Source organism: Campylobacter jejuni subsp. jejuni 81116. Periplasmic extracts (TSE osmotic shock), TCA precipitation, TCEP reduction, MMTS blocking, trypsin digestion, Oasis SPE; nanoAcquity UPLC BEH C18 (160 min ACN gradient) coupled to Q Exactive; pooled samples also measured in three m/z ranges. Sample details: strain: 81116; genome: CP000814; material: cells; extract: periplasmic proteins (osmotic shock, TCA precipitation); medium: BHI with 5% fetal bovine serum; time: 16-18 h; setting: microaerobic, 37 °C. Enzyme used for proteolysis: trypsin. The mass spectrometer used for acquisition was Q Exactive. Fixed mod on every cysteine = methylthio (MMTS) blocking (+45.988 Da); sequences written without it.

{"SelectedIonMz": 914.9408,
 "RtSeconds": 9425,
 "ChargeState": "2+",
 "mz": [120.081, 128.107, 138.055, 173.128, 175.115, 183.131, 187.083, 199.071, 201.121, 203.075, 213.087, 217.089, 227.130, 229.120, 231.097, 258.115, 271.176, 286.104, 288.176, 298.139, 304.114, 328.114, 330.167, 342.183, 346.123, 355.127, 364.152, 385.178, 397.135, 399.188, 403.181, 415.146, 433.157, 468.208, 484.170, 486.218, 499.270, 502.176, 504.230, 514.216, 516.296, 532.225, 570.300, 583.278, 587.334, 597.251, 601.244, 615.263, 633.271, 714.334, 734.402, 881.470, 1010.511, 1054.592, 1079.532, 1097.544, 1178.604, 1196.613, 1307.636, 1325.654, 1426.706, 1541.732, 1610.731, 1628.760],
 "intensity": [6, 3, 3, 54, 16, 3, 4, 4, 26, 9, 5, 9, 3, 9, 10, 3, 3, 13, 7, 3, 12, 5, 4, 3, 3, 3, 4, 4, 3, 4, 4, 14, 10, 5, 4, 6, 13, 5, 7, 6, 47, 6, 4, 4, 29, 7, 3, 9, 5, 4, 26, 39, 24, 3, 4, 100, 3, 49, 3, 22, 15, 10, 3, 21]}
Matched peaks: 516.30 [y4], 587.33 [y5 +A], 734.40 [y6 +F], 881.47 [y7 +F], 1010.51 [y8 +E], 1097.54 [y9 +S], 1196.61 [y10 +V], 1325.65 [y11 +E], 1426.71 [y12 +T], 1541.73 [y13 +D], 1628.76 [y14 +S], 201.12 [b2 +SI], 403.18 [b4 +SD], 504.23 [b5 +T], 633.27 [b6 +E], 271.18 [y2-17], 499.27 [y4-17], 1079.53 [y9-18], 1178.60 [y10-18], 1307.64 [y11-18], 486.22 [b5-18], 615.26 [b6-18], 714.33 [b7-18], 173.13 [a2], 213.09 [internal-TE-18], 229.12 [internal-EV], 231.10 [internal-TE], 286.10 [internal-SDT-18], 304.11 [internal-SDT], 328.11 [internal-DTE-18], 330.17 [internal-TEV], 342.18 [internal-PML], 346.12 [internal-DTE], 364.15 [internal-SEF], 433.16 [internal-SDTE], 120.08 [imm(F)]
Rank 1: SISDTEVSEFFAPMLR (prob. 99%)
PTMs: none | Calculated mass: 1827.8713 Da | Explained intensity: 81% | Bond coverage: 11 of 15 | Protein: Putative peptidyl-prolyl cis-trans isomerase Cbf2 (cbf2, Q0PAS1) | Position in protein: 31-46 | Organism: Campylobacter jejuni | Observed mass: 1827.867 Da